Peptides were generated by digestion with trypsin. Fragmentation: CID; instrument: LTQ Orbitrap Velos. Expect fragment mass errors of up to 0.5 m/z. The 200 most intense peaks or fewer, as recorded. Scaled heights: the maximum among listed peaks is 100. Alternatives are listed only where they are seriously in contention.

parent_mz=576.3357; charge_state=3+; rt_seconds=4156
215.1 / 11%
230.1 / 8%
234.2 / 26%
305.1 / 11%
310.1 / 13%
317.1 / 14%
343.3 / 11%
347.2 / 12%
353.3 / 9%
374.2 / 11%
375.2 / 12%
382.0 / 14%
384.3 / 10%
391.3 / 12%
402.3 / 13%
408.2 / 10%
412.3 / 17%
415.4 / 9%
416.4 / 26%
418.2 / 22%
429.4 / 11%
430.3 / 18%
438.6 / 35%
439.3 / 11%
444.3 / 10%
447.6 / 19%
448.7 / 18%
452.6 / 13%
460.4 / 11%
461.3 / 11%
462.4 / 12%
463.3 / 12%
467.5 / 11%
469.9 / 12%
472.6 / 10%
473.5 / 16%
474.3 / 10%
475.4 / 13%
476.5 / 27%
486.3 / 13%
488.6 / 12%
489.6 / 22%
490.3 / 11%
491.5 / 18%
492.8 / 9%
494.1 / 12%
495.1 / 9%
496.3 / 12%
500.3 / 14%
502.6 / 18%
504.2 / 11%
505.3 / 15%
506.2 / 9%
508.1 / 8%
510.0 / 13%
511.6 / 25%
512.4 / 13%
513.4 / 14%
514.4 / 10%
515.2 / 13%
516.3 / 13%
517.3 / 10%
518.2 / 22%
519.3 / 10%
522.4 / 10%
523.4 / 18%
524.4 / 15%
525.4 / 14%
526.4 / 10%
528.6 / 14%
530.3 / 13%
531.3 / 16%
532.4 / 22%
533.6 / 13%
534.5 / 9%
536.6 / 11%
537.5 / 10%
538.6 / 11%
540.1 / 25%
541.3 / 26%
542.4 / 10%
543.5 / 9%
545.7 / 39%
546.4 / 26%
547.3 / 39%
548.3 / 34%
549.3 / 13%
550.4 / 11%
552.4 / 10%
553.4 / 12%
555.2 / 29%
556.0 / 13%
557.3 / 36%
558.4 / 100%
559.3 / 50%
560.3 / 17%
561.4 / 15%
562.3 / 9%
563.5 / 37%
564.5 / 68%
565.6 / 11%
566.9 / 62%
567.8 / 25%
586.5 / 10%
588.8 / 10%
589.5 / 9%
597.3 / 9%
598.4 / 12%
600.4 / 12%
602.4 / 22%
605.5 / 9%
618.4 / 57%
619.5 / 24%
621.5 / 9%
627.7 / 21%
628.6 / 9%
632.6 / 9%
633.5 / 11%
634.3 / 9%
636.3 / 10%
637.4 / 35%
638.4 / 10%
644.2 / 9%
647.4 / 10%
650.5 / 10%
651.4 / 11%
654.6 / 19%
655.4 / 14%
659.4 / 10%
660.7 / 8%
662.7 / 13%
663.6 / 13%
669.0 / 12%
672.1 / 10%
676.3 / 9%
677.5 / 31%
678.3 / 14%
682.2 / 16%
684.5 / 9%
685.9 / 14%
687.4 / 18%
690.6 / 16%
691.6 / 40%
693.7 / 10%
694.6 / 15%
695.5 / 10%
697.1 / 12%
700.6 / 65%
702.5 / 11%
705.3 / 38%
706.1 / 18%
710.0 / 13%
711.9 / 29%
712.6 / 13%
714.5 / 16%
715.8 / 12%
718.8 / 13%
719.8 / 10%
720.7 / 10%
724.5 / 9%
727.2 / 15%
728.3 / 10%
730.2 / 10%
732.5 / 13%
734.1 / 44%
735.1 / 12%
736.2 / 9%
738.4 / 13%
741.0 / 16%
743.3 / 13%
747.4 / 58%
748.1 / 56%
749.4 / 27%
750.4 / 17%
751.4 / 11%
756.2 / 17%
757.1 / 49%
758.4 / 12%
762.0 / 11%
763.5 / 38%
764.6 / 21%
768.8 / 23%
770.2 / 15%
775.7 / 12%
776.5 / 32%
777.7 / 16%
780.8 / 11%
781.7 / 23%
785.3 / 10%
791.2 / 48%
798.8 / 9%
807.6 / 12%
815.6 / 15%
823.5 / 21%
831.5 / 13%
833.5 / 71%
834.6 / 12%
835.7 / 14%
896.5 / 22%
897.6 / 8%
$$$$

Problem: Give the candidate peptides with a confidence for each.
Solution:
  ITIPVIGSLGASAELASK - 0.99

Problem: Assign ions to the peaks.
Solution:
215.1: b2
234.2: y2
305.1: y3
418.2: y4
545.7: y12++
547.3: y5
618.4: y6
619.5: y6 isotope
637.4: b6
638.4: b6 isotope
694.6: b7
700.6: y15++
705.3: y7
706.1: y7 isotope
747.4: b16++
757.1: y16++
776.5: y8
777.7: y8 isotope
791.2: b17++
833.5: y9
834.6: y9 isotope

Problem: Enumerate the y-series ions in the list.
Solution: y2, y3, y4, y5, y6, y7, y8, y9, y12, y15 and y16.